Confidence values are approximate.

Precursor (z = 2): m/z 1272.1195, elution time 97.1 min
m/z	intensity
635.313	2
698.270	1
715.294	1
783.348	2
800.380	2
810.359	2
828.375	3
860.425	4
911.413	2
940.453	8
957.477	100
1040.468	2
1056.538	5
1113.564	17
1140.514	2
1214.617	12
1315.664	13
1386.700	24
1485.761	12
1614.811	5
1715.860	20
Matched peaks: 635.313 [y6]; 860.425 [y8]; 957.477 [y9]; 1056.538 [y10]; 1113.564 [y11]; 1214.617 [y12]; 1315.664 [y13]; 1386.700 [y14]; 1485.761 [y15]; 1614.811 [y16]; 1715.860 [y17]; 715.294 [b7]; 828.375 [b8]; 940.453 [y9-NH3]; 698.270 [b7-NH3]; 810.359 [b8-H2O]; 911.413 [b9-H2O]; 1140.514 [b11-NH3]; 800.380 [a8]
Top hit: GNIDEEGITEVATTGVPPQTQSSGR - firm, 99%
Modifications: none; Formula: C104H171N31O43; Calculated mass: 2542.2147 Da; Intensity explained: 99%; Cleavages seen: 12 of 24; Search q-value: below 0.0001; Residues whose order the peaks leave open: G1-G7, P18-Q19, T20-R25

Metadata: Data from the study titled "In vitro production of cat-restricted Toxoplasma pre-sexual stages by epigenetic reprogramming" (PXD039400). Organisms in this study: Homo sapiens and Toxoplasma gondii RH. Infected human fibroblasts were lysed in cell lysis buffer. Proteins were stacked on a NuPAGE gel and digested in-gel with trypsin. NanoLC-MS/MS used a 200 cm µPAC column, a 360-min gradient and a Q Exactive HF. Sample details: strain: RH AP2XII-1 mAID / AP2XI-2 mAID; material: infected human foreskin fibroblast cells; genotype: AP2XII-1 and AP2XI-2 conditional double knockdown (auxin-inducible degron); treatment: indole-3-acetic acid (AP2 depletion); time: 48 h; medium: DMEM with 10% fetal bovine serum. The protease here was trypsin. Mass spectrometer used: Q Exactive HF.